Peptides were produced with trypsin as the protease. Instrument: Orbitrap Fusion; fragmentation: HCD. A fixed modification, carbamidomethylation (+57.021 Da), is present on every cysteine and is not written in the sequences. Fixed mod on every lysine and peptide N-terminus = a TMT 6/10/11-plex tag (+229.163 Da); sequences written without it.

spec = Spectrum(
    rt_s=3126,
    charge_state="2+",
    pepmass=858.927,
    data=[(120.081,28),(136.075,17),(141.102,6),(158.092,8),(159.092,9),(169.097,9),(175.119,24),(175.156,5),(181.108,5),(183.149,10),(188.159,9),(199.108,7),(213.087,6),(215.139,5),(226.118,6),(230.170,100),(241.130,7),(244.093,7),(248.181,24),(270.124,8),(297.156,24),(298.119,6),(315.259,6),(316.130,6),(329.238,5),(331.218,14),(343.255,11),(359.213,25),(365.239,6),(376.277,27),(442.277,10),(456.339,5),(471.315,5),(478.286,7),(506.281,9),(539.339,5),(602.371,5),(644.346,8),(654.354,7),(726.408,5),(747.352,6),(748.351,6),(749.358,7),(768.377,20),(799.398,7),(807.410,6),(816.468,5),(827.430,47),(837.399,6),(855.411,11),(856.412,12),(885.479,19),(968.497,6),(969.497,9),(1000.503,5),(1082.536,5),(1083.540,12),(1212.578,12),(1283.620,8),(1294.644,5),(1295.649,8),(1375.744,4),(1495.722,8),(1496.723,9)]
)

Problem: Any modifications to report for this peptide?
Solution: Yes: oxidation on M11.

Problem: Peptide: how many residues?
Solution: Residue count: 12.

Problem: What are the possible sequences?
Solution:
  EFFDSLNEAIM(+15.99)R, probability 0.99

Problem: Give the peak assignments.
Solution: 120.081 is immonium F; 158.092 is y1-17; 175.119 is y1; 230.170 is intact tag; 331.218 is a1; 359.213 is b1; 442.277 is y4-64; 478.286 is a2; 506.281 is b2; 749.358 is y6; 768.377 is b4; 837.399 is b5-18; 855.411 is b5; 885.479 is y8-64; 968.497 is b6; 1000.503 is y9-64; 1082.536 is b7; 1294.644 is y11-64

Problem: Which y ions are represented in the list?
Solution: y1 and y6.

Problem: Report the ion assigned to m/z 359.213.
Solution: mz=359.213; ion=b1; description=the first residue (E), charge 1+

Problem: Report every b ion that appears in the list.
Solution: b1, b2, b4, b5, b6 and b7.